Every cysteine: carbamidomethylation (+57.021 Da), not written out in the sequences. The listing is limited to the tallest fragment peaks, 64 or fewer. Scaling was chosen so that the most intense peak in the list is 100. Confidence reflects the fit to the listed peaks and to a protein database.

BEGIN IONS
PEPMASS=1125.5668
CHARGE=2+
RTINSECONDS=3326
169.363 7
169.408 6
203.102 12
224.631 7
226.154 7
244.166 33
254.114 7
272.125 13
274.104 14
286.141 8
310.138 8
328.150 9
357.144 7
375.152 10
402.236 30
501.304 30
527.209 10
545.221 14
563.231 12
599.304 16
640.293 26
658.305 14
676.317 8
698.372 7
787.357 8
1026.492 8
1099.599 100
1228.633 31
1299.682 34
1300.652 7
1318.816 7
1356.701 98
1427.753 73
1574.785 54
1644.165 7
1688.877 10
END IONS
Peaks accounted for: 203.102 [internal-TT] | 226.154 [y2-H2O] | 244.166 [y2] | 272.125 [b3-H2O] | 274.104 [internal-TGD] | 286.141 [internal-GDL] | 310.138 [internal-EPT-H2O] | 328.150 [internal-EPT] | 375.152 [internal-TTGD] | 402.236 [y4] | 501.304 [y5] | 545.221 [b6-H2O] | 563.231 [b6] | 599.304 [internal-PTESAL] | 658.305 [b7-H2O] | 676.317 [b7] | 1099.599 [y11] | 1228.633 [y12] | 1299.682 [y13] | 1356.701 [y14] | 1427.753 [y15]
Candidate: STTTGDLFAGAEPTESALVSAPK (90%)
Protein: Uncharacterized protein (SMACR_08204, A0A8S8ZES2); Protein positions: 574-596; Neutral mass: 2249.119 Da; Order not shown by the fragments: S1-D6, P13-L18, S20-A21, P22-K23

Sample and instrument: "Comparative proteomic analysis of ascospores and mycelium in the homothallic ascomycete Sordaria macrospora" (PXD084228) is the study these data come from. The sample originates from Sordaria macrospora. Conditions of this sample: genotype: wild type; medium: SWG medium. The proteins had been digested by trypsin. Instrument: Q Exactive HF; fragmentation: HCD.